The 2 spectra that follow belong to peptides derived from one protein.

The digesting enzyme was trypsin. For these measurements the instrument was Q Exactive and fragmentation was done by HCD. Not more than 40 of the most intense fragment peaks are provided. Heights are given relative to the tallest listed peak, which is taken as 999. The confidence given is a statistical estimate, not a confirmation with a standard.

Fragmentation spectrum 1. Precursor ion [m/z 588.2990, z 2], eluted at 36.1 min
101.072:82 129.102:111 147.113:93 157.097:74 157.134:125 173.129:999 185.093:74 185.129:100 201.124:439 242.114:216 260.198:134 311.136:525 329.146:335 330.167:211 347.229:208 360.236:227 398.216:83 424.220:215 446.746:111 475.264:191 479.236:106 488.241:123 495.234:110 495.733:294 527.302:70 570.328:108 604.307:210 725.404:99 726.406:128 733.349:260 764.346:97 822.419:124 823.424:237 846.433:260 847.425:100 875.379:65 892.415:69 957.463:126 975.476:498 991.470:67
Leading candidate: TVELEEN(deam)GRK - 0.99
Peak annotations: {"y1-18": 129.102, "y1": 147.113, "a2": 173.129, "b2": 201.124, "b3": 330.167, "y3": 360.236, "y4": 475.264, "y8-18^2": 479.236, "y8^2": 488.241, "y5": 604.307, "y6": 733.349, "y7": 846.433, "y8-18": 957.463, "y8": 975.476}

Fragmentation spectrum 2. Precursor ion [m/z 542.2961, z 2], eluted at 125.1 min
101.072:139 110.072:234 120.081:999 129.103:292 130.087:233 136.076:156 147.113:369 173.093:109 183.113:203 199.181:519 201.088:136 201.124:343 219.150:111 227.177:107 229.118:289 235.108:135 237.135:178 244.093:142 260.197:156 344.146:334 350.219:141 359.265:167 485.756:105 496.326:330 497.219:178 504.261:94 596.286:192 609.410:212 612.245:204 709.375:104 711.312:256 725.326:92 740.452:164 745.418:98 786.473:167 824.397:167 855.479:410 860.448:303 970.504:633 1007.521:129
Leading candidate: LDDMIHVLK - 0.99
Peak annotations: {"H immonium": 110.072, "y1-18": 129.103, "y1-17": 130.087, "y1": 147.113, "a2": 201.124, "b2": 229.118, "HV internal": 237.135, "y2": 260.197, "b3": 344.146, "IHV internal": 350.219, "y3": 359.265, "y8^2": 485.756, "y4": 496.326, "DMIH internal": 497.219, "y5": 609.410, "b6": 725.326, "y6": 740.452, "b7": 824.397, "y7": 855.479, "y8": 970.504}

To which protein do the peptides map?
T-complex protein 1 subunit gamma (CCT3, A0A8V1ACX6, Gallus gallus).

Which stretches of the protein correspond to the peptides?
LDDMIHVLK (130-138), TVELEENGRK (182-191).

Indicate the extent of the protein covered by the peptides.
They account for 19 of the protein's 576 residues (3%).